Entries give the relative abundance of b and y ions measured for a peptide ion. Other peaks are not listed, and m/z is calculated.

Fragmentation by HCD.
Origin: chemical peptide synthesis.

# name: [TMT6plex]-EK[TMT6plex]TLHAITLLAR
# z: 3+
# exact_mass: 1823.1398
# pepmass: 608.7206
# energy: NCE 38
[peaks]
175.12 / 80 <y1>
246.16 / 8 <y2>
358.74 / 10 <b2++>
359.21 / 10 <b1>
409.26 / 39 <b3++>
447.78 / 14 <y8++>
465.80 / 53 <b4++>
472.32 / 8 <y4>
534.33 / 100 <b5++>
569.85 / 77 <b6++>
573.37 / 27 <y5>
626.39 / 33 <b7++>
676.92 / 25 <b8++>
686.46 / 39 <y6>
716.47 / 6 <b2>
733.46 / 28 <b9++>
757.49 / 60 <y7>
790.00 / 8 <b10++>
817.52 / 9 <b3>
825.52 / 11 <b11++>
894.55 / 40 <y8>
930.60 / 6 <b4>
1007.64 / 7 <y9>

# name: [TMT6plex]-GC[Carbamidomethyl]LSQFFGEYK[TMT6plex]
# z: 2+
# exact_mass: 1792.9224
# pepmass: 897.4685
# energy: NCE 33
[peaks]
287.19 / 26 <b1>
376.28 / 90 <y1>
447.22 / 73 <b2>
539.34 / 100 <y2>
560.31 / 50 <b3>
647.34 / 48 <b4>
668.38 / 16 <y3>
725.40 / 77 <y4>
775.40 / 70 <b5>
872.47 / 58 <y5>
922.47 / 52 <b6>
1019.54 / 39 <y6>
1069.53 / 26 <b7>
1126.56 / 11 <b8>
1147.60 / 14 <y7>
1234.63 / 23 <y8>
1255.60 / 32 <b9>
1347.71 / 7 <y9>
1418.66 / 9 <b10>
1507.75 / 3 <y10>

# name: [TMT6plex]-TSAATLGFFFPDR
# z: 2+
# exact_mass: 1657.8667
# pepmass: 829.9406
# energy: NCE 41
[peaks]
175.12 / 100 <y1>
290.15 / 2 <y2>
331.22 / 25 <b1>
387.20 / 24 <y3>
418.25 / 25 <b2>
489.29 / 27 <b3>
534.27 / 10 <y4>
560.32 / 31 <b4>
661.37 / 36 <b5>
681.34 / 6 <y5>
828.40 / 3 <y6>
831.48 / 43 <b7>
885.43 / 5 <y7>
978.55 / 10 <b8>
998.51 / 3 <y8>
1099.56 / 3 <y9>
1125.61 / 2 <b9>
1170.59 / 2 <y10>
1241.63 / 2 <y11>
1328.66 / 4 <y12>
1484.76 / 2 <b12>

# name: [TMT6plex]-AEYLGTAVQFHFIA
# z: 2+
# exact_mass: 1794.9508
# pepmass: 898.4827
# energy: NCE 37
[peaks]
203.14 / 2 <y2>
301.21 / 19 <b1>
350.21 / 2 <y3>
430.25 / 28 <b2>
487.27 / 15 <y4>
593.31 / 34 <b3>
634.33 / 3 <y5>
706.40 / 40 <b4>
723.88 / 53 <b11++>
762.39 / 3 <y6>
763.42 / 25 <b5>
797.42 / 20 <b12++>
853.96 / 3 <b13++>
864.47 / 44 <b6>
935.50 / 100 <b7>
1034.57 / 74 <b8>
1162.63 / 75 <b9>
1309.70 / 41 <b10>

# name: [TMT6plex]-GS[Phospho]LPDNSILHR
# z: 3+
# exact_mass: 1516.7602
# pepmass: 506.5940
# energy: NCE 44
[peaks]
156.59 / 5 <y2++>
175.12 / 100 <y1>
213.13 / 4 <y3++>
287.19 / 26 <b1>
312.18 / 38 <y2>
425.26 / 75 <y3>
454.19 / 17 <b2>
538.35 / 20 <y4>
567.27 / 5 <b3>
625.38 / 18 <y5>
739.42 / 15 <y6>
779.35 / 5 <b5>
854.45 / 12 <y7>
951.50 / 2 <y8>

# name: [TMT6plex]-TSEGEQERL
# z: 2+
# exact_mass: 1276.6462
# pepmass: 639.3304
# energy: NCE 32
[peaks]
132.10 / 6 <y1>
288.20 / 47 <y2>
331.22 / 33 <b1>
417.25 / 6 <y3>
418.25 / 14 <b2>
545.30 / 41 <y4>
547.29 / 61 <b3>
573.78 / 100 <b8++>
604.31 / 22 <b4>
674.35 / 3 <y5>
731.37 / 49 <y6>
733.36 / 88 <b5>
860.41 / 13 <y7>
861.42 / 50 <b6>
947.44 / 43 <y8>
990.46 / 58 <b7>

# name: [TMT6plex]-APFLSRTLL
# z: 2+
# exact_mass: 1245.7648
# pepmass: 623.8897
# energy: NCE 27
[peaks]
245.19 / 3 <y2>
301.21 / 100 <b1>
346.23 / 1 <y3>
451.28 / 20 <b6++>
473.79 / 4 <y8++>
501.80 / 9 <b7++>
545.33 / 4 <b3>
558.34 / 20 <b8++>
589.37 / 3 <y5>
658.41 / 7 <b4>
702.45 / 1 <y6>
745.44 / 2 <b5>
946.57 / 38 <y8>

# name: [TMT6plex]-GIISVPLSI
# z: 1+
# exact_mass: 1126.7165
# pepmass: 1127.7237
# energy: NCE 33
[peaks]
287.19 / 7 <b1>
400.28 / 28 <b2>
429.27 / 9 <y4>
513.36 / 31 <b3>
600.39 / 100 <b4>
699.46 / 65 <b5>
909.60 / 5 <b7>

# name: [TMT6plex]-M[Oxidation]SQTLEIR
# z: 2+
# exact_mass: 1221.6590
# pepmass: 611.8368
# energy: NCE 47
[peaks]
175.12 / 86 <y1>
288.20 / 100 <y2>
377.21 / 3 <b1>
464.24 / 2 <b2>
530.33 / 8 <y4>
592.30 / 3 <b3>
631.38 / 4 <y5>
693.34 / 3 <b4>
759.44 / 15 <y6>
846.47 / 12 <y7>

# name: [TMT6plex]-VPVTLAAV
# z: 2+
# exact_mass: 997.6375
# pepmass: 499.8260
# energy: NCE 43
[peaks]
118.09 / 17 <y1>
189.12 / 19 <y2>
329.24 / 100 <b1>
426.29 / 5 <b2>
525.36 / 34 <b3>
626.41 / 98 <b4>
739.49 / 23 <b5>
810.53 / 5 <b6>